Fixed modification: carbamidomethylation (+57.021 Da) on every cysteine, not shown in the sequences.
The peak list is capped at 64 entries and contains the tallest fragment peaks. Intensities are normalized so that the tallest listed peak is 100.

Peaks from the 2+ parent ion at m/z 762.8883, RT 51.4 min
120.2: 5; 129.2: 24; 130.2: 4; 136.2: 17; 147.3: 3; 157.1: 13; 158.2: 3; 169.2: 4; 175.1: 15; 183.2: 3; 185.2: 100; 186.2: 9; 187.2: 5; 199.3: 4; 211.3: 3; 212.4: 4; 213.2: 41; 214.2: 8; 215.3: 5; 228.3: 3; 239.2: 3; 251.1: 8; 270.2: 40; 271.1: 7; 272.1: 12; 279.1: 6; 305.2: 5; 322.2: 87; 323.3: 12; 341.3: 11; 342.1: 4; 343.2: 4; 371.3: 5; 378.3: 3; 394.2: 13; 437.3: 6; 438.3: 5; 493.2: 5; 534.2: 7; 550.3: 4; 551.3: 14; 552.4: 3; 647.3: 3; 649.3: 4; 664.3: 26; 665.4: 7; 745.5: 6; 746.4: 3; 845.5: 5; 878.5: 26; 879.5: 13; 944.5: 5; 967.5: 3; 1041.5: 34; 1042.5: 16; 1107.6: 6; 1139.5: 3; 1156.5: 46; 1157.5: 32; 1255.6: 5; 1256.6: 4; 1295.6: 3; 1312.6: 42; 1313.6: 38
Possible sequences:
1. IVGVDYDVINDFR | 99%
Mods: none | Formula: C69H105N17O22 | Calculated mass: 1523.7620 Da | Precursor error: +0.0 ppm | Intensity explained: 77% | Bonds covered: 10 of 12 | Protein match: Uncharacterized protein (UN65_10190, A0AAI8CIJ8) | Location: 1392-1404 | Specificity: one end was not made by the enzyme | Stretches of unproven order: I1-V2, D7-V8
Fragment assignments:
120.2 → Imm-F
136.2 → Imm-Y
157.1 → y1-H2O
175.1 → y1
185.2 → a2
213.2 → b2
270.2 → b3
305.2 → y2-NH3
322.2 → y2
341.3 → a4
437.3 → y3
534.2 → y4-NH3
551.3 → y4
552.4 → y4 iso1
664.3 → y5
665.4 → y5 iso1
745.5 → y6-H2O
878.5 → y7
879.5 → y7 iso1
1041.5 → y8
1042.5 → y8 iso1
1139.5 → y9-NH3
1156.5 → y9
1157.5 → y9 iso1
1255.6 → y10
1256.6 → y10 iso1
1295.6 → y11-NH3
1312.6 → y11
1313.6 → y11 iso1

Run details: Species of origin: Flavobacterium sp. 316. Experimental condition: strain: DSM2064 (UW101); treatment: phosphate replete; dose: 1.4 mM KH2PO4; medium: Minimal A medium with glucose. The digesting enzyme was trypsin. Data acquired on Orbitrap Fusion ETD. Fragment masses are of low resolution, good to about 0.5 m/z.